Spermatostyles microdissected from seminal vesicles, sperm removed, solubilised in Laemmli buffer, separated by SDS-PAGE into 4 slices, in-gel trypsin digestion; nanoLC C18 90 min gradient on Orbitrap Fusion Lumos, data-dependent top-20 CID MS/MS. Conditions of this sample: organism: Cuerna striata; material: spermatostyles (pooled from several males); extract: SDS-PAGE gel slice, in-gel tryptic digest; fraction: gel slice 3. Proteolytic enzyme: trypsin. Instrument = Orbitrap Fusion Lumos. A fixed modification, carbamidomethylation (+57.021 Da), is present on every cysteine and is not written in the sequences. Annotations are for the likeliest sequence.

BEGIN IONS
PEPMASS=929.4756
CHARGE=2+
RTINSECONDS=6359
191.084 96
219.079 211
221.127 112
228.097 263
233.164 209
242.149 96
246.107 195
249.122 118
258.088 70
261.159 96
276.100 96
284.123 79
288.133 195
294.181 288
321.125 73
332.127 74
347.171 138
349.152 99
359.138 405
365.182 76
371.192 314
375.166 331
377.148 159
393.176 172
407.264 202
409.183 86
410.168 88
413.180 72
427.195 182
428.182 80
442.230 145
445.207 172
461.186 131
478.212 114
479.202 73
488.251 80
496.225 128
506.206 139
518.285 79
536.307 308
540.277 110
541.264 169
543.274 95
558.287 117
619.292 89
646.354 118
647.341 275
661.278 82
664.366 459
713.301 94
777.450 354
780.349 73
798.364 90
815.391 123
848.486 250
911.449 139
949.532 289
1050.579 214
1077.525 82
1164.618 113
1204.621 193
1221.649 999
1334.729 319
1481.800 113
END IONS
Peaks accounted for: 1221.649 is y11, 664.366 is y5, 359.138 is b4-H2O, 777.450 is y6, 1334.729 is y12, 371.192 is internal IQE, 536.307 is y4, 949.532 is y8, 294.181 is y2, 647.341 is y5-NH3, 228.097 is internal SGT-H2O, 848.486 is y7, 1050.579 is y9, 219.079 is b2, 233.164 is internal FI-CO, 407.264 is y3, 246.107 is internal SGT, 1204.621 is y11-NH3, 393.176 is internal SGTF, 377.148 is b4, 442.230 is internal AIQE, 506.206 is b5-H2O, 646.354 is y5-H2O, 249.122 is internal TF, 1164.618 is y10, 1481.800 is y13, 221.127 is internal TF-CO, 349.152 is a4, 276.100 is b3, 191.084 is a2, 261.159 is internal FI, 242.149 is internal IQ, 619.292 is b6-H2O, 258.088 is b3-H2O
Candidate: MSGTFIGNTTAIQELFK [0.99]
Chemical formula: C83H132N20O26S
Calculated monoisotopic mass: 1856.9342 Da
Precursor mass error: +1.3 ppm
Intensity explained: 69%
Bond coverage: 14 of 16
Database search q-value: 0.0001
Observed mass: 1856.937 Da
Stretches of unproven order: M1-S2, F16-K17